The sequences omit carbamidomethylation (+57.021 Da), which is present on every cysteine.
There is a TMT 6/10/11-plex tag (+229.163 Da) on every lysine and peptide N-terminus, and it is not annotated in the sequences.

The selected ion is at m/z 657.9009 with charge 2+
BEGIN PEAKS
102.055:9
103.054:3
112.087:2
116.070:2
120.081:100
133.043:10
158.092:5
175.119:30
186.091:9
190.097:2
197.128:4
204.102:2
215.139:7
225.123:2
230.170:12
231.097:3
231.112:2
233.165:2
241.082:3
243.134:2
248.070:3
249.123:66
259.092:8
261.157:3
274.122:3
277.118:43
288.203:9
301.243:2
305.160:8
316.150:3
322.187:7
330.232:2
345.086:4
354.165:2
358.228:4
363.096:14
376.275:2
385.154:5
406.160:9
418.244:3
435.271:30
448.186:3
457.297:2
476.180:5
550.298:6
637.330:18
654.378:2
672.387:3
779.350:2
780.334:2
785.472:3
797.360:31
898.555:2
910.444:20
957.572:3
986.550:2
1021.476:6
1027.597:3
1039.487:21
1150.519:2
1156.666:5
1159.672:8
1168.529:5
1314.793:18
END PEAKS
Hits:
1. QVQSLLELR (0.90)
Modified residues: only the fixed ones
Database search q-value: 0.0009
Organism: Homo sapiens
Residues the ladder does not order: Q3-S4
Peak identities:
y1 +R 175.12
y2 +L 288.20
y8 957.57
b1 +Q 358.23
b2 +V 457.30
b4 +QS 672.39
b5 +L 785.47
b6 +L 898.56
b7 +E 1027.60
y1-NH3 158.09
b4-H2O 654.38
a1 330.23
p 1314.79
immonium E 102.06
immonium R-NH3 112.09
whole tag 230.17

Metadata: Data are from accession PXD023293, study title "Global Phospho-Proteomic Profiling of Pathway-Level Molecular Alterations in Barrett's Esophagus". Sample source (organism): Homo sapiens. Sample details: material: esophageal biopsy; multiplexed: Barrett's esophagus, paired adjacent normal and non-Barrett's control biopsies. Enzymatic digestion was performed using trypsin. Instrument = Q Exactive HF-X. Charge deconvolution was applied to those fragments whose charge was readable.